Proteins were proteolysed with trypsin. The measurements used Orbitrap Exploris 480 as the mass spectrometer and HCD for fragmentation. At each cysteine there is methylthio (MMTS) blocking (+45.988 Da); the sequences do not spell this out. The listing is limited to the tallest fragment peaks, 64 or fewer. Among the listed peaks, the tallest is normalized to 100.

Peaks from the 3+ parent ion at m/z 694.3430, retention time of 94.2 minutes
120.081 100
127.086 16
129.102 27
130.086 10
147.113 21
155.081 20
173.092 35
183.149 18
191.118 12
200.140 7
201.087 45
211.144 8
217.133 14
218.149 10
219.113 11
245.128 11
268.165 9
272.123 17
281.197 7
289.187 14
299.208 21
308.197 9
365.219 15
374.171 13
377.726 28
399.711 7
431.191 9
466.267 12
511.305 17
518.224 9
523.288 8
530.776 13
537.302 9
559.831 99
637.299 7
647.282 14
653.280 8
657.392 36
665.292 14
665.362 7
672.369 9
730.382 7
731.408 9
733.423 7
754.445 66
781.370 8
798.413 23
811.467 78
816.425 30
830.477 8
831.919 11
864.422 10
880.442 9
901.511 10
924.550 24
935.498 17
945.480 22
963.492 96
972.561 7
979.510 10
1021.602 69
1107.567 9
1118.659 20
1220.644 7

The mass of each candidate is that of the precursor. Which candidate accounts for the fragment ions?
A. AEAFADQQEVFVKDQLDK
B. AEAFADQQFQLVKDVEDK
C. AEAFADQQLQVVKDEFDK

Answer: C
Totals of matched b and y ions: 5 for A, 6 for B and 10 for C.

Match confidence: almost certain, 99%
Peak identities:
- F immonium, 120.081
- y1-18, 129.102
- y1-17, 130.086
- y1, 147.113
- a2, 173.092
- b2, 201.087
- b3, 272.123
- y5, 653.280
- y12-17^2+, 730.382
- y6, 781.370
- y14^2+, 831.919
- y7, 880.442
- y8, 979.510
- y9, 1107.567
- y10, 1220.644
Another precursor seems to contribute: KAVPFEGSFPPLGPPTAVAAK [z=3] - b2 200.140, y2 218.149, y3 289.187, b3 299.208, y7 657.392, b6 672.369, y8 754.445, y9 811.467, b8 816.425, y10 924.550, b9 963.492, y11 1021.602, y12 1118.659